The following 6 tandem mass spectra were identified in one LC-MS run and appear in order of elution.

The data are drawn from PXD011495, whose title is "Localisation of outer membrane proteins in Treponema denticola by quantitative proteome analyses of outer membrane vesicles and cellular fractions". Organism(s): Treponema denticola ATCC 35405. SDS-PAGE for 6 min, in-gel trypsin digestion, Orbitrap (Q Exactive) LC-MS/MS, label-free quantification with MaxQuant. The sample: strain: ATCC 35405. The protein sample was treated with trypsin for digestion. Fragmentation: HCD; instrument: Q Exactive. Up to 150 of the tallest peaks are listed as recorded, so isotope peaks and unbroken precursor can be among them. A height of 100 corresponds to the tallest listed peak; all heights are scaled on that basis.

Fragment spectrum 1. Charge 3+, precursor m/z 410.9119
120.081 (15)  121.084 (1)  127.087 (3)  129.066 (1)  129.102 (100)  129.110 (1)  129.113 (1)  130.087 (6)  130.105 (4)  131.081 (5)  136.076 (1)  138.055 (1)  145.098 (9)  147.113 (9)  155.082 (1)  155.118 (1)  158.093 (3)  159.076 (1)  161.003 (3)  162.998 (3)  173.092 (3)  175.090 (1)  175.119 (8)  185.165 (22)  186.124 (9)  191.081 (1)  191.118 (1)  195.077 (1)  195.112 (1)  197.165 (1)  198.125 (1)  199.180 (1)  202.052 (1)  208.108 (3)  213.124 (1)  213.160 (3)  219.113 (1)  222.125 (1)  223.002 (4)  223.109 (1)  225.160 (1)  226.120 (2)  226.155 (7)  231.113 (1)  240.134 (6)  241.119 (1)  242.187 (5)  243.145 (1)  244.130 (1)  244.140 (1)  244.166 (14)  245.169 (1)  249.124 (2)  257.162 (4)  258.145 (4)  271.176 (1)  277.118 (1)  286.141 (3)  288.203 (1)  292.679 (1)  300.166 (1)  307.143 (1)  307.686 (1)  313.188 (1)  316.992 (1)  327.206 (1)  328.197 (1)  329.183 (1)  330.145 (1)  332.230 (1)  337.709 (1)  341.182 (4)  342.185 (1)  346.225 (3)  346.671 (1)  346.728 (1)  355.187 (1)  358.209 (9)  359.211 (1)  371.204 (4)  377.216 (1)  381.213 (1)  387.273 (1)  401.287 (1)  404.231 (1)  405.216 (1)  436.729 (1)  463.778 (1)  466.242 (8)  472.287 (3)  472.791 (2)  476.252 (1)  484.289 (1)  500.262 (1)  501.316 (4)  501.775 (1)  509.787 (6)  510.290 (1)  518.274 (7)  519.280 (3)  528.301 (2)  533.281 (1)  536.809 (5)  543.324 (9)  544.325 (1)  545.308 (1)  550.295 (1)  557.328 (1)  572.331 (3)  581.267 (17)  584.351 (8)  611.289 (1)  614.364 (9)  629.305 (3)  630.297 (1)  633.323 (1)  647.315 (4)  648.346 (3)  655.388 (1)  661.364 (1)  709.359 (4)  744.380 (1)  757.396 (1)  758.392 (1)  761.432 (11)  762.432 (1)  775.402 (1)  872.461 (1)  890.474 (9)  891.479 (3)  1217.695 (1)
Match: VIKEFAGKNPK
Estimated confidence: 99%
Theoretical neutral mass: 1229.7132 Da; Bond coverage: 8 of 10; Source protein: Outer membrane hemin-binding protein A (TDE_2056, Q73L10)
Matched peaks: y1 at 147.113; y2 at 244.166; y3 at 358.209; y5 at 543.324; y6 at 614.364; y6++ at 307.686; y7 at 761.432; y8 at 890.474; y9++ at 509.787; b2 at 213.160; y1-H2O at 129.102; y1-NH3 at 130.087; y2-H2O at 226.155; y3-NH3 at 341.182; y8-H2O at 872.461; y10-H2O++ at 557.328; a2 at 185.165; internal AGK at 257.162; internal GKN at 300.166; internal AGKN at 371.204; internal FAGK at 404.231; internal KEF at 405.216; internal KEFA at 476.252; F immonium at 120.081; F immonium isotope at 121.084; y2 isotope at 245.169; y3-NH3 isotope at 342.185; y3 isotope at 359.211; y9++ isotope at 510.290; y5 isotope at 544.325; y7 isotope at 762.432; y8 isotope at 891.479

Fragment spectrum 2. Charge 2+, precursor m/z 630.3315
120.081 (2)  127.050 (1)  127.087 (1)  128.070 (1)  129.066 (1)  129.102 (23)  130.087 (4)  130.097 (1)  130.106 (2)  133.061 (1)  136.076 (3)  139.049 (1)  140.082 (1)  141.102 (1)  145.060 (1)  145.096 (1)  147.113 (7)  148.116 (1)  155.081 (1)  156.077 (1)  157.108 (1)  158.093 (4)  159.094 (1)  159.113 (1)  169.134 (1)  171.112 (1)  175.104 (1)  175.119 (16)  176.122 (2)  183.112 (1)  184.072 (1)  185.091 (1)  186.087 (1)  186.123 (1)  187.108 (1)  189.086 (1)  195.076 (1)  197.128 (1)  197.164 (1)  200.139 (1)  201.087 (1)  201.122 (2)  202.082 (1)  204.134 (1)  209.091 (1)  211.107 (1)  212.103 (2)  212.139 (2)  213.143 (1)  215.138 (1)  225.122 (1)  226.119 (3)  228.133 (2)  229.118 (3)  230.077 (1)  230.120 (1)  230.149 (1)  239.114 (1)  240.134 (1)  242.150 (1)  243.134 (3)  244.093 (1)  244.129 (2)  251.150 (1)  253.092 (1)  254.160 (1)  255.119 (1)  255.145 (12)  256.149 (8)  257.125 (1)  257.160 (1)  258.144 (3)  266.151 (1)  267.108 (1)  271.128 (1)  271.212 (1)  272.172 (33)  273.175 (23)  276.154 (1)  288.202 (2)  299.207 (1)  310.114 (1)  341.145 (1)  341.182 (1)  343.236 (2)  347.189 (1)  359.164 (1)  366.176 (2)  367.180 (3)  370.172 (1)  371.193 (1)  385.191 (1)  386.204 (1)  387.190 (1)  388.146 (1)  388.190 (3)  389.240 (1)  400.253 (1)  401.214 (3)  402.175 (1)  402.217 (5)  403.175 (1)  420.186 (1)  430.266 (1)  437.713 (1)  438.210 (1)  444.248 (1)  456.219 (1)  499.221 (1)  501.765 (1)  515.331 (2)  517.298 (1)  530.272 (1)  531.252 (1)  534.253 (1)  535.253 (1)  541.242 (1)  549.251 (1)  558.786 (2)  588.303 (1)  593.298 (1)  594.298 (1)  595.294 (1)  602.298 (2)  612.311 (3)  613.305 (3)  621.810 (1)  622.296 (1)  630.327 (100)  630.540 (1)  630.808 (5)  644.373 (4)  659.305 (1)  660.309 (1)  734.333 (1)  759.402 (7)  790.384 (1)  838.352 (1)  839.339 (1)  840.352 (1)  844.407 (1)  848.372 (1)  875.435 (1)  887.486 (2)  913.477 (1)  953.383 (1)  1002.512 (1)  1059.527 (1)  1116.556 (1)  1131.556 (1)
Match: KGILNANSDAEK
Estimated confidence: 90%
Theoretical neutral mass: 1258.6517 Da; Bond coverage: 9 of 11; Source protein: TPR domain protein (TDE_1220, Q73ND5)
Matched peaks: y1 at 147.113; y2 at 276.154; y3 at 347.189; y5 at 549.251; y7 at 734.333; y8 at 848.372; y11 at 1131.556; b2 at 186.123; b3 at 299.207; b9 at 913.477; y1-H2O at 129.102; y1-NH3 at 130.087; y2-H2O at 258.144; a3 at 271.212; precursor-NH3++ at 621.810; y1-H2O isotope at 130.106; y1 isotope at 148.116
Probably mixed in: GSGGDKDENILR (2+), giving b2 at 145.060; y1 at 175.119; b3 at 202.082; y2 at 288.202; y4 at 515.331; y5 at 644.373; y6 at 759.402

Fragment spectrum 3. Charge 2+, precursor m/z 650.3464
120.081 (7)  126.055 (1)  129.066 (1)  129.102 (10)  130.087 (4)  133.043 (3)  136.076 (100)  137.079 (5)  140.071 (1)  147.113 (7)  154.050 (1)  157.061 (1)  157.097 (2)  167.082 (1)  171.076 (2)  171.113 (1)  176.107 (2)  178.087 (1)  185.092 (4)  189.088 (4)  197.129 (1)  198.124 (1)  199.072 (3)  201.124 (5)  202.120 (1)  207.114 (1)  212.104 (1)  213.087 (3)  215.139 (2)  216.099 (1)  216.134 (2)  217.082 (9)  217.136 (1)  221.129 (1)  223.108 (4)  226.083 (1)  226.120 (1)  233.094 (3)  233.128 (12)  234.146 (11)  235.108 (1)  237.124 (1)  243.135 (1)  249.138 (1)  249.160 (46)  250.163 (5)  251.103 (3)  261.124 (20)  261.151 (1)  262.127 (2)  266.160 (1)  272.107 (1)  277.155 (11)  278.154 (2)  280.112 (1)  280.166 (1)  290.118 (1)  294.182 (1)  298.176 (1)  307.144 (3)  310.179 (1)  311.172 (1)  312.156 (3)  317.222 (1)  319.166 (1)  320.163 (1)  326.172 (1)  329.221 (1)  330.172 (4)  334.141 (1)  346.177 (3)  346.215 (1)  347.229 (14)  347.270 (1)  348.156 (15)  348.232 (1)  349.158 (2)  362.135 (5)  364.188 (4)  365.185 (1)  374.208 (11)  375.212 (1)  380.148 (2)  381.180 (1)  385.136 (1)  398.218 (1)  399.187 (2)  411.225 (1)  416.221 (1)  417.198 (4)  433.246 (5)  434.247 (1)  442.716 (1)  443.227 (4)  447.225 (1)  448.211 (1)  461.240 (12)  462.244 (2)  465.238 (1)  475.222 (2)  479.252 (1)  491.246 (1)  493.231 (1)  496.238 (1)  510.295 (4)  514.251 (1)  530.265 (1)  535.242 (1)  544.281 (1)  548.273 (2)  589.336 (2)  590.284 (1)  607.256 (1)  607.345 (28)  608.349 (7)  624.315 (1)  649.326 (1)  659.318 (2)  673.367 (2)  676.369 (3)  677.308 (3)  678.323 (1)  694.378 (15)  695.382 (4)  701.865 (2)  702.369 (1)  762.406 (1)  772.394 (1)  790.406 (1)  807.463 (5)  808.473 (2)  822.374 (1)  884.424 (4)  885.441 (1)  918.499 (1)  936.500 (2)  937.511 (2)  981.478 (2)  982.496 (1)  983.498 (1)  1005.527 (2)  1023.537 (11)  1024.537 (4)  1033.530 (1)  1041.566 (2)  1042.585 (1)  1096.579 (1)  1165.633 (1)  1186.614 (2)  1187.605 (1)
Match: IYSEISPYLSK
Estimated confidence: 99%
Theoretical neutral mass: 1298.6758 Da; Bond coverage: 10 of 10; Source protein: Pyruvate, phosphate dikinase (TDE_0844, Q73PF5)
Matched peaks: y1 at 147.113; y2 at 234.146; y3 at 347.229; y4 at 510.295; y5 at 607.345; y6 at 694.378; y7 at 807.463; y8 at 936.500; y9 at 1023.537; y10 at 1186.614; b2 at 277.155; b3 at 364.188; b4 at 493.231; b7 at 790.406; y1-H2O at 129.102; y1-NH3 at 130.087; y2-H2O at 216.134; y3-H2O at 329.221; y5-H2O at 589.336; y6-H2O at 676.369; y8-H2O at 918.499; y9-H2O at 1005.527; b3-H2O at 346.177; b4-H2O at 475.222; b7-H2O at 772.394; a2 at 249.160; a4 at 465.238; a7 at 762.406; internal SP-CO at 157.097; internal SP-H2O at 167.082; internal SP at 185.092; internal SE-CO at 189.088; internal SE-H2O at 199.072; internal IS at 201.124; internal EI-CO at 215.139; internal SE at 217.082; internal YS-CO at 223.108; internal YS-H2O at 233.094; internal PY-CO at 233.128; internal EI at 243.135; internal YS at 251.103; internal PY at 261.124; internal ISP-H2O at 280.166; internal ISP at 298.176; internal SPY at 348.156; internal YSE-H2O at 362.135; internal PYL at 374.208; internal YSE at 380.148; internal SEIS at 417.198; internal ISPY at 461.240; Y immonium at 136.076; Y immonium isotope at 137.079; y2-H2O isotope at 217.136; a2 isotope at 250.163; internal PY isotope at 262.127; y3 isotope at 348.232; internal SPY isotope at 349.158; internal PYL isotope at 375.212; internal ISPY isotope at 462.244; y5 isotope at 608.349; y6 isotope at 695.382; y7 isotope at 808.473; y8 isotope at 937.511; y9 isotope at 1024.537

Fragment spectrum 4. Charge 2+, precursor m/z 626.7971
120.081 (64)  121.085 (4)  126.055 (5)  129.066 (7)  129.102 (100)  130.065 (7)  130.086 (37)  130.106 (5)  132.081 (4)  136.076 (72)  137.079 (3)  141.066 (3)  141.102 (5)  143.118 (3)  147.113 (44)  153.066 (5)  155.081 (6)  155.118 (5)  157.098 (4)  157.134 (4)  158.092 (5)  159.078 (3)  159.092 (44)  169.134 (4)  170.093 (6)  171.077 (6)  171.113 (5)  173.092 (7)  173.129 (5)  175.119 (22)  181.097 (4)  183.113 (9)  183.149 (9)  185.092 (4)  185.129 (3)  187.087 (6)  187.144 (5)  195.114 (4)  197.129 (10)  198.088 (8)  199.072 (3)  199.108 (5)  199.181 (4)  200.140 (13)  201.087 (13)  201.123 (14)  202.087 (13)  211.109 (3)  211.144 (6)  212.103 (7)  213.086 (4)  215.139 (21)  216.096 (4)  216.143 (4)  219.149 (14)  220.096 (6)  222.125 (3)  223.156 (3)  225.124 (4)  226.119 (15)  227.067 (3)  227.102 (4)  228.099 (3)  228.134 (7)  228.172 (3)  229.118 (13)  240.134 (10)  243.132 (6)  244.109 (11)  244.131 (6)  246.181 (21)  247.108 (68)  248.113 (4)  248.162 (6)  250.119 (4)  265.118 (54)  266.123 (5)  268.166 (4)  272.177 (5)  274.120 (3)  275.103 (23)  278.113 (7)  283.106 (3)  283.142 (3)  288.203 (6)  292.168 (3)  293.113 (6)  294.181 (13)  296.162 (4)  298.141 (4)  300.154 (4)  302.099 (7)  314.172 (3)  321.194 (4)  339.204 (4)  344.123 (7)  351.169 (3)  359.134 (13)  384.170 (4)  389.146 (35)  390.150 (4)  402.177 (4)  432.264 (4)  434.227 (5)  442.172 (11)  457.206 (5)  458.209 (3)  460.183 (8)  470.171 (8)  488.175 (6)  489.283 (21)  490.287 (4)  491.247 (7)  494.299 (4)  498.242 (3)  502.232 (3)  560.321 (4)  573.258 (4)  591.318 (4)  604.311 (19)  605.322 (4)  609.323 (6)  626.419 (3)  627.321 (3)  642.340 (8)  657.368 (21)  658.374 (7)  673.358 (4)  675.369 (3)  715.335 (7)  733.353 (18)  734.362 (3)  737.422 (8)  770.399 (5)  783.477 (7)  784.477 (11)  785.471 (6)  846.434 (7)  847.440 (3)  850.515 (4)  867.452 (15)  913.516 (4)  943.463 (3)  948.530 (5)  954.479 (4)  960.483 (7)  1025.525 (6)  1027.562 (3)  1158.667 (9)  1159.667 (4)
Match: EYNLEDGWVK
Estimated confidence: 99%
Theoretical neutral mass: 1251.5772 Da; Bond coverage: 8 of 9; Source protein: Oligopeptide/dipeptide ABC transporter, ATP-binding protein (TDE_1272, Q73N83)
Matched peaks: y1 at 147.113; y2 at 246.181; y3 at 432.264; y4 at 489.283; y5 at 604.311; y6 at 733.353; y7 at 846.434; y8 at 960.483; b2 at 293.113; y1-H2O at 129.102; y1-NH3 at 130.086; y2-H2O at 228.172; y6-H2O at 715.335; y8-NH3 at 943.463; b2-H2O at 275.103; b3-H2O at 389.146; b4-H2O at 502.232; a2 at 265.118; internal EDG at 302.099; internal DGW at 359.134; internal EDGW at 488.175; Y immonium at 136.076; W immonium at 159.092; y1-H2O isotope at 130.106; Y immonium isotope at 137.079; a2 isotope at 266.123; b3-H2O isotope at 390.150; y4 isotope at 490.287; y6 isotope at 734.362; y7 isotope at 847.440
Probably mixed in: EIAELAM[Oxidation]KGELALGGETK (3+), giving b2 at 243.132; y2 at 248.162; b3 at 314.172; y4 at 434.227; y5 at 491.247; y7 at 675.369

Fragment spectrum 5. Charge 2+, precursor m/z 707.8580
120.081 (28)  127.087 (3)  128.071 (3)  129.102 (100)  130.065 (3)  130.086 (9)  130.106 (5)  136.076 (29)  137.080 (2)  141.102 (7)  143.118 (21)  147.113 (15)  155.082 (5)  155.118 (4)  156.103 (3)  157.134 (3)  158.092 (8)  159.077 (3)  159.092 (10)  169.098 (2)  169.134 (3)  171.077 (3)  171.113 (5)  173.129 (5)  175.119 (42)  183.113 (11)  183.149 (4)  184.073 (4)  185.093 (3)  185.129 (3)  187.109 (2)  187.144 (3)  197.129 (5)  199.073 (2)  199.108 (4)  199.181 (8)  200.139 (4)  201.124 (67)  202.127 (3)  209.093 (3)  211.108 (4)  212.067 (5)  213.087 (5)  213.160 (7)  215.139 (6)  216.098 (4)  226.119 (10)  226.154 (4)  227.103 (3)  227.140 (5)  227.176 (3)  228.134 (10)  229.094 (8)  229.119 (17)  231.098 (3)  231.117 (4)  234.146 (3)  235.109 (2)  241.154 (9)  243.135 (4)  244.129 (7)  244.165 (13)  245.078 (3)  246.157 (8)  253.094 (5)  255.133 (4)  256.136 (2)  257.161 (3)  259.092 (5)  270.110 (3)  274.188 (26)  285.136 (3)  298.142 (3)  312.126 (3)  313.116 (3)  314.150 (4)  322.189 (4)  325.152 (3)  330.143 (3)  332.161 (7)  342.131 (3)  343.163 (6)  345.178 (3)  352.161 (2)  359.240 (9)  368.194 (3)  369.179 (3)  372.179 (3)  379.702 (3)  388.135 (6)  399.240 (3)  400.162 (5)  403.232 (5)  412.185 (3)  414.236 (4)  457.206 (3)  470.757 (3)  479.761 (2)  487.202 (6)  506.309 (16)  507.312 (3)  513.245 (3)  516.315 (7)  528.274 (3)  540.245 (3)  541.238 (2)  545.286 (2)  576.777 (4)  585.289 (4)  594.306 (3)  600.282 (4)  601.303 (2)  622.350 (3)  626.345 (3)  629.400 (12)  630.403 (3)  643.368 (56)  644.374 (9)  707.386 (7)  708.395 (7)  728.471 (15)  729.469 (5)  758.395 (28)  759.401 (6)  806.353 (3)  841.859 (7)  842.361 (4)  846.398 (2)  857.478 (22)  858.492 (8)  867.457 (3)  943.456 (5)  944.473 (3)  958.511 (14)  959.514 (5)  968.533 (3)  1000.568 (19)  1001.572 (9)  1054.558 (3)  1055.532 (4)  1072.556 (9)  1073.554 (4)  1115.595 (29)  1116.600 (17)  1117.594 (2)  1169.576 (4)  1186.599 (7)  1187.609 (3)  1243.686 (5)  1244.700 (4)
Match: DLNNTVDHFLAR
Estimated confidence: 99%
Theoretical neutral mass: 1413.7001 Da; Bond coverage: 9 of 11; Source protein: Flagellar motor switch protein FliG (TDE_1285, Q73N70)
Matched peaks: y1 at 175.119; y2 at 246.157; y3 at 359.240; y4 at 506.309; y5 at 643.368; y6 at 758.395; y6++ at 379.702; y8 at 958.511; y8++ at 479.761; y9 at 1072.556; y10 at 1186.599; b2 at 229.119; b3 at 343.163; b4 at 457.206; b10++ at 585.289; y1-NH3 at 158.092; y5-NH3 at 626.345; y8-H2O++ at 470.757; y9-NH3 at 1055.532; y9-NH3++ at 528.274; b2-H2O at 211.108; b3-H2O at 325.152; b5-H2O at 540.245; b10-NH3++ at 576.777; a2 at 201.124; internal NNT at 330.143; internal VDH at 352.161; internal DHF at 400.162; internal DHFL at 513.245; F immonium at 120.081; a2 isotope at 202.127; y4 isotope at 507.312; y5 isotope at 644.374; y6 isotope at 759.401; y8 isotope at 959.514; y9 isotope at 1073.554; y10 isotope at 1187.609

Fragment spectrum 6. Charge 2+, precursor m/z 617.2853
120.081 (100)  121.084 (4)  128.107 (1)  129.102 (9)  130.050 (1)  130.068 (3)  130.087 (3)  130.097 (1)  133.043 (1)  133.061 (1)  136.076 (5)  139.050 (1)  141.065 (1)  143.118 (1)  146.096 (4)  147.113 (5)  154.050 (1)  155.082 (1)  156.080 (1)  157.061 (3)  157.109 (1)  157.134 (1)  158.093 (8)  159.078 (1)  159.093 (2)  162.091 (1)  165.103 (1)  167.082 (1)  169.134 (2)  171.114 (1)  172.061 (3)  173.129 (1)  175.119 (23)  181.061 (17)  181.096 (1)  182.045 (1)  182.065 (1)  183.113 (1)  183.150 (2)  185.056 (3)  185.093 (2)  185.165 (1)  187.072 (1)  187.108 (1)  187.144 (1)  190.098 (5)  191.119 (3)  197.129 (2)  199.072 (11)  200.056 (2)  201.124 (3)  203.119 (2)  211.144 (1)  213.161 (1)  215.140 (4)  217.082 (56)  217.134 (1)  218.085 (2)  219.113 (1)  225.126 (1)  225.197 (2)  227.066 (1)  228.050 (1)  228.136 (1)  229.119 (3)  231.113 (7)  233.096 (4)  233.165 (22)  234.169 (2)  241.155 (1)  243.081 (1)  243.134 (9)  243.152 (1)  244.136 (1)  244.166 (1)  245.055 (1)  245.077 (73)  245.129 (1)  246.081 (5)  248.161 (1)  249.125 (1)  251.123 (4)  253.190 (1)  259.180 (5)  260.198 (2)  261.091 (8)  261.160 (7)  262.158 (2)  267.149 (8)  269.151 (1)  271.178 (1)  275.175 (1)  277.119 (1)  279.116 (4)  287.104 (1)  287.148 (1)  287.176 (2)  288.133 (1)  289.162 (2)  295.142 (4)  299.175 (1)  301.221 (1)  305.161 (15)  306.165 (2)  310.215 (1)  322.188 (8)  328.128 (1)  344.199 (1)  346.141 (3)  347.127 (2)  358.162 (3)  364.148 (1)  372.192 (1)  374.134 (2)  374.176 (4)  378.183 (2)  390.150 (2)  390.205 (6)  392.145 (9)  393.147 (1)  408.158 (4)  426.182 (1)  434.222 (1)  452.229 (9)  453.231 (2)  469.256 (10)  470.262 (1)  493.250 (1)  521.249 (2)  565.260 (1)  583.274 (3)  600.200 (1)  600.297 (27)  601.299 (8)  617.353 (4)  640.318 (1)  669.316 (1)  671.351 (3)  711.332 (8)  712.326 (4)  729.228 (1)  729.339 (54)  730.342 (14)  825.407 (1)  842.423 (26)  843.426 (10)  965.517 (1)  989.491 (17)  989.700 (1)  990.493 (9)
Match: DEFIEMFFR
Estimated confidence: 99%
Theoretical neutral mass: 1232.5536 Da; Bond coverage: 7 of 8; Source protein: lipoate--protein ligase (TDE_2647, Q73JC8)
Matched peaks: y1 at 175.119; y2 at 322.188; y3 at 469.256; y4 at 600.297; y5 at 729.339; y6 at 842.423; y7 at 989.491; b2 at 245.077; b3 at 392.145; y1-H2O at 157.109; y1-NH3 at 158.093; y2-NH3 at 305.161; y3-NH3 at 452.229; y4-NH3 at 583.274; y5-H2O at 711.332; b2-H2O at 227.066; b3-H2O at 374.134; a2 at 217.082; a3 at 364.148; internal IE-CO at 215.140; internal IE-H2O at 225.126; internal EM-CO at 233.096; internal FI-CO at 233.165; internal EM-H2O at 243.081; internal IE at 243.134; internal EF-CO at 249.125; internal MF-CO at 251.123; internal EM at 261.091; internal FI at 261.160; internal FF-CO at 267.149; internal EF at 277.119; internal MF at 279.116; internal FF at 295.142; internal EFI-H2O at 372.192; internal IEM at 374.176; internal EMF-H2O at 390.150; internal EFI at 390.205; internal EMF at 408.158; internal MFF at 426.182; F immonium at 120.081; F immonium isotope at 121.084; a2 isotope at 218.085; internal FI-CO isotope at 234.169; internal IE isotope at 244.136; b2 isotope at 246.081; y2-NH3 isotope at 306.165; b3 isotope at 393.147; y3-NH3 isotope at 453.231; y3 isotope at 470.262; y4 isotope at 601.299; y5 isotope at 730.342; y6 isotope at 843.426; y7 isotope at 990.493